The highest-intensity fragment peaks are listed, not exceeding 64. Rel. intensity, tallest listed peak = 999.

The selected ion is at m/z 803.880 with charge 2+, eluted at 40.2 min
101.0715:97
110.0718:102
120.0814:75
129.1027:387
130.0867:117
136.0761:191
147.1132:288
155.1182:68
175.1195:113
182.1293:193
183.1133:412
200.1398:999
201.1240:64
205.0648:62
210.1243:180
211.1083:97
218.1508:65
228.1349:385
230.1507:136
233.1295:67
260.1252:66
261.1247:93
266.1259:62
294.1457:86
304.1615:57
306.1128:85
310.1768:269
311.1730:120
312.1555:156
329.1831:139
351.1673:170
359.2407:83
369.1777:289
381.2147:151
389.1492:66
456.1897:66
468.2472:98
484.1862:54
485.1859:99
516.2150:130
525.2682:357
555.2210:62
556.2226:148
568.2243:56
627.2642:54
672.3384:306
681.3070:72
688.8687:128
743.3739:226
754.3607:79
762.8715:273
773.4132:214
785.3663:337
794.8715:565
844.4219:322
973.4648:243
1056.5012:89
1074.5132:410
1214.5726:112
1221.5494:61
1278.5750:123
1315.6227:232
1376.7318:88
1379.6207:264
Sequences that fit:
1. QVTGM[Oxidation]TETAFGSAYK 99%
Bonds covered: 13 of 14
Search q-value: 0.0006
From protein: Myosin-10 (MYH10, P35580)
Protein's organism: Homo sapiens
Peptide ends: one end was not made by the enzyme
Peaks accounted for: a2 = 200.1398 | precursor-H2O++ = 794.8715 | internal VT-H2O = 183.1133 | y10 = 1074.5132 | y1-H2O = 129.1027 | b2 = 228.1349 | y5 = 525.2682 | y8 = 844.4219 | y6 = 672.3384 | b4-NH3 = 369.1777 | y1 = 147.1132 | y2 = 310.1768 | y13 = 1379.6207 | y9 = 973.4648 | y13-CH4SO = 1315.6227 | y7 = 743.3739 | imm(Y) = 136.0761 | b2-H2O = 210.1243 | b3-NH3 = 312.1555 | y3 = 381.2147 | b3 = 329.1831 | b5-NH3 = 516.2150 | y12 = 1278.5750 | b3-H2O = 311.1730 | y1-NH3 = 130.0867 | y12-CH4SO = 1214.5726 | y4 = 468.2472 | a1 = 101.0715 | b2-NH3 = 211.1083 | y10-H2O = 1056.5012 | internal TGM[Oxidation] = 306.1128 | imm(F) = 120.0814 | y13-H2O++ = 681.3070 | internal VT = 201.1240 | internal GM[Oxidation] = 205.0648 | y11 = 1221.5494

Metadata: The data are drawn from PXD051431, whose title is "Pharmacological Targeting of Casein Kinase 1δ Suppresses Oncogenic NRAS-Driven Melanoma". The material is from Homo sapiens. Proteolysis was carried out with trypsin. Instrument: Q Exactive, HCD.